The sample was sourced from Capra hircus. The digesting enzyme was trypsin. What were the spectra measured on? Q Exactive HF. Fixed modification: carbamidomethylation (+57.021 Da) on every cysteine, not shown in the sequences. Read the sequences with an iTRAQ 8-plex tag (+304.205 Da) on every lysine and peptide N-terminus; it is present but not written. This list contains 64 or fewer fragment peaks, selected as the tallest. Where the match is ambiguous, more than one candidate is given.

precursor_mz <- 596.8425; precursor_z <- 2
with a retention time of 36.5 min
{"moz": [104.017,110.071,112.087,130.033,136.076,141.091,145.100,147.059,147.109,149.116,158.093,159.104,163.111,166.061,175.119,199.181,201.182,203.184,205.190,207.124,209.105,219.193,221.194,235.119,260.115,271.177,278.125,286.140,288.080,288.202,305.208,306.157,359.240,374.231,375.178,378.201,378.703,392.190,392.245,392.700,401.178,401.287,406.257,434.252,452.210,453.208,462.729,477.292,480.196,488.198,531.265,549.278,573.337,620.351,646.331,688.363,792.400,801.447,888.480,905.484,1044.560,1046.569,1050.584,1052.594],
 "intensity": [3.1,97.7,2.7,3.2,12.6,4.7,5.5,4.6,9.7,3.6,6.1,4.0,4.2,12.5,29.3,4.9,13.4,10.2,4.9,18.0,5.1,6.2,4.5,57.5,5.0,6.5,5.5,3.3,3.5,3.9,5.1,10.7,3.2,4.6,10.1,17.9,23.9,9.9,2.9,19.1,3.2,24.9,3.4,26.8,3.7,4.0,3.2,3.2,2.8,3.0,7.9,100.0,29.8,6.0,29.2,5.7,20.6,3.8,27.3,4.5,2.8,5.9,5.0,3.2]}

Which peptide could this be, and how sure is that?
* SLDGDLIR [high]
* SLDGDLLR [very low]
Leucine and isoleucine cannot be told apart here.

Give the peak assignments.
112.087 [Imm-R-NH3]; 158.093 [y1-NH3]; 175.119 [y1]; 271.177 [y2-NH3]; 288.202 [y2]; 392.245 [b1]; 401.287 [y3]; 573.337 [y5]; 620.351 [b3]; 688.363 [y6]; 792.400 [b5]; 801.447 [y7]; 905.484 [b6]

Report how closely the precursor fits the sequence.
The m/z calculates to 596.8456, so the error is -5.2 ppm.